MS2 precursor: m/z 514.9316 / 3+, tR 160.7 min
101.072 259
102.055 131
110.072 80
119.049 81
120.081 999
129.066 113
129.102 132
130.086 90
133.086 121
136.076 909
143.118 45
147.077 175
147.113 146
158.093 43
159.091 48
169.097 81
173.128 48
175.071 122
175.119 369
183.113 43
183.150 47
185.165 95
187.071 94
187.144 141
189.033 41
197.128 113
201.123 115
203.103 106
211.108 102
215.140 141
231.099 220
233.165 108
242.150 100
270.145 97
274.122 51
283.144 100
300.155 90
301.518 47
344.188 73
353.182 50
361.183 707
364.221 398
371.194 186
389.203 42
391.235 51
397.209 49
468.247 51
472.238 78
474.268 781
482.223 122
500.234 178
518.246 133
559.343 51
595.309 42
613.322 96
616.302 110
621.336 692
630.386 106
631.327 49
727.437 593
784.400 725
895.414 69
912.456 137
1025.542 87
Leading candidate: SSITELQYFIGER
Assignment confidence: secure
Chemical formula: C69H107N17O23
Calculated monoisotopic mass: 1541.7726 Da
Precursor error: +0.3 ppm
Taxon: Gallus gallus
Precursor neutral mass: 1541.773 Da
Stretches of unproven order: I3-T4, G11-E12
Matched peaks:
  101.072 Q immonium
  102.055 E immonium
  120.081 F immonium
  136.076 Y immonium
  147.077 a2+
  158.093 y1-NH3+
  173.128 internal SI-CO
  175.071 b2+
  175.119 y1+
  183.113 internal SI-H2O
  187.071 internal GE
  187.144 internal IT-CO
  197.128 internal IT-H2O
  201.123 internal SI
  203.103 internal TE-CO
  215.140 internal IT
  231.099 internal TE
  242.150 internal LQ
  270.145 b3-H2O+
  300.155 internal IGE
  361.183 y3+
  371.194 b4-H2O+
  389.203 b4+
  472.238 internal TELQ
  474.268 y4+
  500.234 b5-H2O+
  518.246 b5+
  613.322 b6-H2O+
  621.336 y5+
  631.327 b6+
  784.400 y6+
  912.456 y7+
  1025.542 y8+

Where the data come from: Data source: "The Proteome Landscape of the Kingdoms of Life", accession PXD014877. Conditions of this sample: organism: Gallus gallus; fraction: high-pH fraction 7. Digestion protease: trypsin. Instrument: Q Exactive (fragmentation by HCD).